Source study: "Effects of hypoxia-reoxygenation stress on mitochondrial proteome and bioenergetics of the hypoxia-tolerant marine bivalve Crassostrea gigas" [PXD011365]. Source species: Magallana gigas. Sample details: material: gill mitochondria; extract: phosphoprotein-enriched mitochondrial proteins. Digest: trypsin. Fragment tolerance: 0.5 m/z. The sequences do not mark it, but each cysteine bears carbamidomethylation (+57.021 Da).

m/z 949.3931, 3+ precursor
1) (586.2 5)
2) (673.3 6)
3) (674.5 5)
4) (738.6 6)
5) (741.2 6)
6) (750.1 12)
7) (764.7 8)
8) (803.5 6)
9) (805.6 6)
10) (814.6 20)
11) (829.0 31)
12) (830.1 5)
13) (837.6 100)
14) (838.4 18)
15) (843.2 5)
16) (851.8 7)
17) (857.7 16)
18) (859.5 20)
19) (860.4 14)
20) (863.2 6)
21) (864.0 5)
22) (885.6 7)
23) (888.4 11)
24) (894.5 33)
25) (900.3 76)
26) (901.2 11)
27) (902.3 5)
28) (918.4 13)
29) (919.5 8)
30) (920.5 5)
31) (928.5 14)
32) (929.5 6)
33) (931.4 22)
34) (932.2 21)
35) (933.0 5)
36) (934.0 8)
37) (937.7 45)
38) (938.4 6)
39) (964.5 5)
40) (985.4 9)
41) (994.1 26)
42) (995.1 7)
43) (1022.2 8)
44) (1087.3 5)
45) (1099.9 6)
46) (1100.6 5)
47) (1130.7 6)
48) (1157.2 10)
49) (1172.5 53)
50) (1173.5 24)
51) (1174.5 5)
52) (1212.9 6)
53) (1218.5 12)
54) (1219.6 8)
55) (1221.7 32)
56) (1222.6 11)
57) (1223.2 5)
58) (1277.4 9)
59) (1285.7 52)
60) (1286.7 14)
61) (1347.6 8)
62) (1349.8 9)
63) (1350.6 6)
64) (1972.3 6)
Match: GRENESGESPEPTQ[+0.9840]EGNEDRNEQQE - 0.40 / GRENESGESPEPTQEGNEDRNEQQE picked at isotope +1 - 0.40 / GRENESGESPEPTQEGN[+0.9840]EDRNEQQE - 0.05
Identified fragments, assuming the first:
1) (586.2 5) (b5)
2) (673.3 6) (b6)
3) (674.5 5) (?)
4) (738.6 6) (?)
5) (741.2 6) (?)
6) (750.1 12) (?)
7) (764.7 8) (?)
8) (803.5 6) (y6)
9) (805.6 6) (?)
10) (814.6 20) (b15 2+)
11) (829.0 31) (y14-H2O 2+)
12) (830.1 5) (?)
13) (837.6 100) (y14 2+)
14) (838.4 18) (?)
15) (843.2 5) (?)
16) (851.8 7) (?)
17) (857.7 16) (b23 3+)
18) (859.5 20) (b8)
19) (860.4 14) (b8 isotope)
20) (863.2 6) (?)
21) (864.0 5) (?)
22) (885.6 7) (?)
23) (888.4 11) (?)
24) (894.5 33) (?)
25) (900.3 76) (b17 2+)
26) (901.2 11) (?)
27) (902.3 5) (?)
28) (918.4 13) (y7)
29) (919.5 8) (y7 isotope)
30) (920.5 5) (?)
31) (928.5 14) (b9-H2O)
32) (929.5 6) (b9-H2O isotope)
33) (931.4 22) (?)
34) (932.2 21) (?)
35) (933.0 5) (?)
36) (934.0 8) (?)
37) (937.7 45) (?)
38) (938.4 6) (?)
39) (964.5 5) (?)
40) (985.4 9) (y17-H2O 2+)
41) (994.1 26) (?)
42) (995.1 7) (?)
43) (1022.2 8) (b19 2+)
44) (1087.3 5) (?)
45) (1099.9 6) (?)
46) (1100.6 5) (b20 2+)
47) (1130.7 6) (?)
48) (1157.2 10) (?)
49) (1172.5 53) (b11)
50) (1173.5 24) (b11 isotope)
51) (1174.5 5) (?)
52) (1212.9 6) (?)
53) (1218.5 12) (y10)
54) (1219.6 8) (y10 isotope)
55) (1221.7 32) (b22 2+)
56) (1222.6 11) (?)
57) (1223.2 5) (?)
58) (1277.4 9) (?)
59) (1285.7 52) (b23 2+)
60) (1286.7 14) (?)
61) (1347.6 8) (y11)
62) (1349.8 9) (?)
63) (1350.6 6) (?)
64) (1972.3 6) (?)